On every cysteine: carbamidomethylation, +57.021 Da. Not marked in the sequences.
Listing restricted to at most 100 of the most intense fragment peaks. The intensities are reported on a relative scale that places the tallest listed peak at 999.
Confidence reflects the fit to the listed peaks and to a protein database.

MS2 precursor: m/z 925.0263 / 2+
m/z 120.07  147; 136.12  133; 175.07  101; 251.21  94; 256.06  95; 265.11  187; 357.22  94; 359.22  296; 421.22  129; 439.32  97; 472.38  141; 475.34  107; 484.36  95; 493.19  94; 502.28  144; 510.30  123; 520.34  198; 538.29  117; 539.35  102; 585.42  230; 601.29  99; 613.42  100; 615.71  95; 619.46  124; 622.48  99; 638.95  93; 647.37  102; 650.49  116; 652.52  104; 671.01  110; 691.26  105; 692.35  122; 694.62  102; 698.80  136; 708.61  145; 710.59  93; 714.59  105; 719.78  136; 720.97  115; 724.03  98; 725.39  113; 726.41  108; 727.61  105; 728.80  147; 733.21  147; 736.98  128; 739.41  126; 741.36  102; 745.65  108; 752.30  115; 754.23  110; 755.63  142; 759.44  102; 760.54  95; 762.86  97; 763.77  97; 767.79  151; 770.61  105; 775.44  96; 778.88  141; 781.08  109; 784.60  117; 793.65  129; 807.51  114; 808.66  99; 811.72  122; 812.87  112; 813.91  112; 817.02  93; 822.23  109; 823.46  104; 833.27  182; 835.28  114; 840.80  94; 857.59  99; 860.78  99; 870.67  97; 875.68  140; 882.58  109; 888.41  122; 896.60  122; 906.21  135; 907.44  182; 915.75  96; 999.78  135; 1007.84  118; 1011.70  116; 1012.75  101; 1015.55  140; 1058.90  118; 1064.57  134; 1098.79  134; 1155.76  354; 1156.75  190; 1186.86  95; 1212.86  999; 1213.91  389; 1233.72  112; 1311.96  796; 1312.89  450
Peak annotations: y1 +R at 175.07, y3 +SP at 359.22, y4 +I at 472.38, y5 +L at 585.42, y7 +LL at 811.72, y9 +SL at 1011.70, y10 +S at 1098.79, y11 +G at 1155.76, y12 +G at 1212.86, y13 +V at 1311.96, b2 +YT at 265.11, b4 +SS at 439.32, b5 +V at 538.29, b4-H2O at 421.22, b5-H2O at 520.34, b6-H2O at 619.46, b10-H2O at 907.44, a5 at 510.30, y11 isotope at 1156.75, y12 isotope at 1213.91, y13 isotope at 1312.89
Best candidate: YTSSVVGGSSLLLLISPR
Conf.: almost certain, 99%
Alternatives: none found
Monoisotopic mass: 1848.0357 Da
Bond coverage: 12 of 17
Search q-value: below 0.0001
From protein: ABC transporter transmembrane region domain-containing protein (TGME49_209190, A0A125YYJ9)
Position in protein: 214-231
Neutral mass: 1848.038 Da

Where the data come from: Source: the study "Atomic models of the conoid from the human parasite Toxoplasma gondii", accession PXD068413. The sample comes from Toxoplasma gondii. Proteins were proteolysed with trypsin. The data come from Orbitrap Eclipse. Low-resolution MS/MS; allow 0.5 m/z on fragment masses.